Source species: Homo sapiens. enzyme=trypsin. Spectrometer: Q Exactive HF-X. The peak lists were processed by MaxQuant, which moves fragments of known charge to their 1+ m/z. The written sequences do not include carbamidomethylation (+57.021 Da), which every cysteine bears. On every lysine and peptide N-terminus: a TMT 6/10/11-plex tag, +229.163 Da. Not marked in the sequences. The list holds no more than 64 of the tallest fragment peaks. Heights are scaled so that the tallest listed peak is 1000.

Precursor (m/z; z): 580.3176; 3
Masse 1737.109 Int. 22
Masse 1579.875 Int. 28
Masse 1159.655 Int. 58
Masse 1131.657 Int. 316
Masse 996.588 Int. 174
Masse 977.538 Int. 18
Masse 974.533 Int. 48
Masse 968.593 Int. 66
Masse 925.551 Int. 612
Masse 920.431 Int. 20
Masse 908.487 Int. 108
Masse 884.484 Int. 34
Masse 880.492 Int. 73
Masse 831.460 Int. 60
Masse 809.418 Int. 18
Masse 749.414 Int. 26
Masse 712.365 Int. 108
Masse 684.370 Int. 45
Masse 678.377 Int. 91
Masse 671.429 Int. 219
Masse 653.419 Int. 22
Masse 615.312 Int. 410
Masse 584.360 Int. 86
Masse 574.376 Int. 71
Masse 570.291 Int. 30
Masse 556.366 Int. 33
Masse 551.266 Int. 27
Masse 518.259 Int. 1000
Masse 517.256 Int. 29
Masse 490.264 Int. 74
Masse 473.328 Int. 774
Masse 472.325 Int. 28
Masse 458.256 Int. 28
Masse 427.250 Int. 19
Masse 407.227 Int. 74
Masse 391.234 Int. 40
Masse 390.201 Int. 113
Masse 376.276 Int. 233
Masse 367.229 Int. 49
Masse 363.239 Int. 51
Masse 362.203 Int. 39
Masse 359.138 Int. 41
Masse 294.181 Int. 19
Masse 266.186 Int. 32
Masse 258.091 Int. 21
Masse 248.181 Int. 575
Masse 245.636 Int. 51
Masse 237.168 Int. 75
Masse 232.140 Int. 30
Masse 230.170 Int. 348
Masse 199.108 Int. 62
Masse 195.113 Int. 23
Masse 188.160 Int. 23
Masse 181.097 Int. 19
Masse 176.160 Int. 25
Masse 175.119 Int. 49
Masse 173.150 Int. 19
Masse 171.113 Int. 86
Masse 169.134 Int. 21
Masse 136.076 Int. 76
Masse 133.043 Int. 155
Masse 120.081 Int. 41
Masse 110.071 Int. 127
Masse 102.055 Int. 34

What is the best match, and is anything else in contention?
CQPPPVCPTPK - very strong

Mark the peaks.
133.043 C(cam) immonium | 171.113 PT-28 internal | 181.097 PT-18 internal | 195.113 PP internal | 199.108 PT internal | 230.170 intact tag | 237.168 y2^2+ | 258.091 CP internal | 294.181 PPV internal | 359.138 CPT internal | 362.203 a1 | 376.276 y1 | 390.201 b1 | 391.234 PPPV internal | 407.227 y5-18^2+ | 473.328 y2 | 490.264 a2 | 518.259 b2 | 551.266 PPPVC internal | 556.366 y3-18 | 574.376 y3 | 615.312 b3 | 653.419 y4-18 | 671.429 y4 | 684.370 a4 | 712.365 b4 | 809.418 b5 | 831.460 y5 | 880.492 a6 | 908.487 b6